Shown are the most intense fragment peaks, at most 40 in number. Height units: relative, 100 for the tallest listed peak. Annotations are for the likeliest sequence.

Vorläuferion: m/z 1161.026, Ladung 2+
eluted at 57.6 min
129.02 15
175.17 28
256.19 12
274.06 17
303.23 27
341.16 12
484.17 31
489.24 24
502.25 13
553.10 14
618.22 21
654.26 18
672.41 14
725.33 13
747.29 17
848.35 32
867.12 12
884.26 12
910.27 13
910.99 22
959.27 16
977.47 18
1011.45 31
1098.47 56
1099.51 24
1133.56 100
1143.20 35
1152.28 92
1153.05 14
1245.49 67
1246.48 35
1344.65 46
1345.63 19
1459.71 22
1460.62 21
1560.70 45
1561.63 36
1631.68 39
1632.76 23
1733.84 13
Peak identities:
m/z 175.17: y1 +R
m/z 303.23: y2 +K
m/z 489.24: y4 +GE
m/z 618.22: y5 +E
m/z 747.29: y6 +E
m/z 848.35: y7 +T
m/z 1011.45: y8 +Y
m/z 1098.47: y9 +S
m/z 1245.49: y10 +F
m/z 1344.65: y11 +V
m/z 1459.71: y12 +D
m/z 1560.70: y13 +T
m/z 1631.68: y14 +A
m/z 867.12: y15²⁺ +T
m/z 910.27: y16²⁺ +S
m/z 274.06: b3 +EGS
m/z 502.25: b5 +LD
m/z 977.47: b10
m/z 256.19: b3-H2O
m/z 484.17: b5-H2O
m/z 672.41: b7-H2O
m/z 959.27: b10-H2O
m/z 1152.28: prec-H2O²⁺
m/z 1099.51: y9 iso1
m/z 1246.48: y10 iso1
m/z 1345.63: y11 iso1
m/z 1460.62: y12 iso1
m/z 1561.63: y13 iso1
m/z 1632.76: y14 iso1
Interpretation: EGSLDSTATDVFSYTEEGEKR 99%
Modifications: none
Residues whose order the peaks leave open: E1-S3, L4-D5, G18-E19

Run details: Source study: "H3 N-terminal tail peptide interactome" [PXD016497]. The sample derives from Xenopus laevis. The sample: material: egg extract; extract: biotinylated H3.3 N-terminal tail peptide pull-down, streptavidin beads. For digestion, trypsin was used. Mass spectrometer: Orbitrap Fusion. Fragmentation method: HCD. Expect fragment mass errors of up to 0.5 m/z.